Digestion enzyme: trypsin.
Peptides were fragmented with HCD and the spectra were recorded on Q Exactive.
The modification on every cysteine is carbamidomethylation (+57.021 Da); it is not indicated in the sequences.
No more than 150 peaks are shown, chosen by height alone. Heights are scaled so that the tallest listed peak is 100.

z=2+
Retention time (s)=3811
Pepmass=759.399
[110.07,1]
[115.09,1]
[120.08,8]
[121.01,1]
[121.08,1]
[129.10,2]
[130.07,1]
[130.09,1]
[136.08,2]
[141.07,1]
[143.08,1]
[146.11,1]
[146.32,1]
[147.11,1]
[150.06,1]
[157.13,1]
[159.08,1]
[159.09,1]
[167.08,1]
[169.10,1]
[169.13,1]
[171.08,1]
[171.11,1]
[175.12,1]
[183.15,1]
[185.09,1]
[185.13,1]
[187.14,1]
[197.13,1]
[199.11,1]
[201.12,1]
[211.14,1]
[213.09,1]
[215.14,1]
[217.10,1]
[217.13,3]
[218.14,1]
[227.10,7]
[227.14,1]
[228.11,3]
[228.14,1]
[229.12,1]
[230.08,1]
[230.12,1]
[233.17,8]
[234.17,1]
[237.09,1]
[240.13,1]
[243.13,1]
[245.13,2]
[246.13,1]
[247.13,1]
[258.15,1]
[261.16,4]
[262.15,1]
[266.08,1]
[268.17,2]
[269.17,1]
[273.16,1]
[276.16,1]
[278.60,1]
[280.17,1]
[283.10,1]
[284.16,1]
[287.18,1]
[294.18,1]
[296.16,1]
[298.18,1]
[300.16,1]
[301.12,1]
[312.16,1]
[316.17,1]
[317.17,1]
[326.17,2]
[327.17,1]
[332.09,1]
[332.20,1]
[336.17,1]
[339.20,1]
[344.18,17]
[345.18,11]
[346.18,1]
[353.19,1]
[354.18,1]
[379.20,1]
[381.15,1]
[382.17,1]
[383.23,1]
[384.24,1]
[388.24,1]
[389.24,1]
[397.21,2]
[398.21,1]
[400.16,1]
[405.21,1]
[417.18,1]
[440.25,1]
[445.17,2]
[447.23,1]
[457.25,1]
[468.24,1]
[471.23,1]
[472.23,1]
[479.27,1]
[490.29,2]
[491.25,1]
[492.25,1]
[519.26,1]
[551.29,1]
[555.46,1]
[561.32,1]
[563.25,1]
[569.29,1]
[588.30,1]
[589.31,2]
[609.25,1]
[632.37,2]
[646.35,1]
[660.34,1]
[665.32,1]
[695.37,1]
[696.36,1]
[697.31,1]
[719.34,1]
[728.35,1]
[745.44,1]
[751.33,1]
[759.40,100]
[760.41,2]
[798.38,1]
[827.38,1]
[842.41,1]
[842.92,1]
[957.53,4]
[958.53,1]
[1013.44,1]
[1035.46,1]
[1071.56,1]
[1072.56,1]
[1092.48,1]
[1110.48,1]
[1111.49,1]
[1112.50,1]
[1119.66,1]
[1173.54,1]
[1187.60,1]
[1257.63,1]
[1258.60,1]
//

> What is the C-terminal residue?
That is lysine (K).

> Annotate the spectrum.
prec²⁺ 759.40
int TLE 344.18
imm. F 120.08
a2 233.17
y9 957.53
b2 261.16
y1-H2O 129.10
y6 632.37
y4 490.29
int PDIA 397.21
int PDI 326.17
y12 1257.63
y1 147.11
y7 745.44
y5 561.32
y9 isotope 958.53
y9²⁺ 479.27
int LAD 300.16
y2 276.16
y1-NH3 130.09
y10 1071.56
y2-H2O 258.15
int ADN 301.12
int PDIAA 468.24
a2 isotope 234.17
int PDI isotope 327.17
int PDIA isotope 398.21
int PDIAAT 569.29
y10 isotope 1072.56
b4 447.23
y3 389.24
b3 332.20
imm. F isotope 121.08

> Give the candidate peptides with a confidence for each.
FLADNPDIAATLEK
Confidence in the match: 99%
Could also be: none

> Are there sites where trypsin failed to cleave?
Zero missed sites.

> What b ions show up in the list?
b2, b3 and b4.